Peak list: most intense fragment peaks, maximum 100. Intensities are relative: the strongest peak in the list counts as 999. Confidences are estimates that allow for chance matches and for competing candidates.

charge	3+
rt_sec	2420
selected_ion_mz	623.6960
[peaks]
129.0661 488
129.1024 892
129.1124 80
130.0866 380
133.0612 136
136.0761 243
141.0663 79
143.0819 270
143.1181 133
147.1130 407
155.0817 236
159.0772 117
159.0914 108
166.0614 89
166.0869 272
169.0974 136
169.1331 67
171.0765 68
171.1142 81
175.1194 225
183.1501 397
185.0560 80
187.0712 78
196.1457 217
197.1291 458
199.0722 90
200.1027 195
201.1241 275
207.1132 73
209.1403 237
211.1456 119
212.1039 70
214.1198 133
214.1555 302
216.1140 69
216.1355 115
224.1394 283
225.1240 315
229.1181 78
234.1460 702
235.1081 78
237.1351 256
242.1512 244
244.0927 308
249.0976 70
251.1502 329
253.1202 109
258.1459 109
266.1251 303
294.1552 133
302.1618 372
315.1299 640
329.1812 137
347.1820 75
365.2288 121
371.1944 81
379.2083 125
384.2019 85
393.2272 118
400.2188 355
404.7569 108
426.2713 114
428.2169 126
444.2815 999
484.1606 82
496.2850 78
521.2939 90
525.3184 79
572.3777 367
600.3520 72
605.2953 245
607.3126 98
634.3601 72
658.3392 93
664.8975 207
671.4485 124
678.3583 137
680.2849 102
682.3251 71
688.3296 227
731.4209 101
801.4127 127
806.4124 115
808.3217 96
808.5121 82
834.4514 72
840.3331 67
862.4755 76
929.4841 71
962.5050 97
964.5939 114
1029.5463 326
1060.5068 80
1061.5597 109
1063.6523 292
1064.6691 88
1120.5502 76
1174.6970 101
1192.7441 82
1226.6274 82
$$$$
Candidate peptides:
  AGADIIHQVGVHVKPISK 99%
Modifications: none
Molecular formula: C84H141N25O23
Calculated mass: 1868.0632 Da
Error: +1.6 ppm
Bonds covered: 15 of 17
Neutral mass: 1868.066 Da
What each peak is: 147.1130 = y1, 234.1460 = y2, 444.2815 = y4, 572.3777 = y5, 671.4485 = y6, 808.5121 = y7, 404.7569 = y7++, 964.5939 = y9, 1063.6523 = y10, 664.8975 = y12++, 129.0661 = b2, 200.1027 = b3, 315.1299 = b4, 428.2169 = b5, 678.3583 = b7, 806.4124 = b8, 962.5050 = b10, 1061.5597 = b11, 129.1024 = y1-H2O, 130.0866 = y1-NH3, 216.1355 = y2-H2O, 426.2713 = y4-H2O, 1174.6970 = y11-NH3, 400.2188 = a5, 244.0927 = int. GAD, 294.1552 = int. GVH, 365.2288 = int. HVK, 379.2083 = int. IHQ, 393.2272 = int. VGVH

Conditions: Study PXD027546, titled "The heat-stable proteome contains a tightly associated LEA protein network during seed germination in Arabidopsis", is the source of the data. The sample was prepared from Arabidopsis thaliana. The study follows Arabidopsis seed germination over 72 hours, from dry seed through 24, 36, 48, 60 and 72 hours after imbibition. It focuses on the heat-stable proteome, including late embryogenesis abundant proteins, alongside primary metabolites. Three biological replicates per time point were used for proteomics. Heat-stable protein fraction (95 °C, 10 min); filter-aided urea digestion with trypsin/Lys-C; C18 desalting; nanoLC on a PepMap C18 25 cm column with a 120 min gradient; Q Exactive HF, data-dependent top-10 positive-mode acquisition. Recorded for this sample: strain: Col-0; genotype: wild type; extract: heat-stable protein fraction. Peptides were generated by digestion with trypsin. The peptide ions were fragmented by HCD; the mass spectrometer was Q Exactive HF.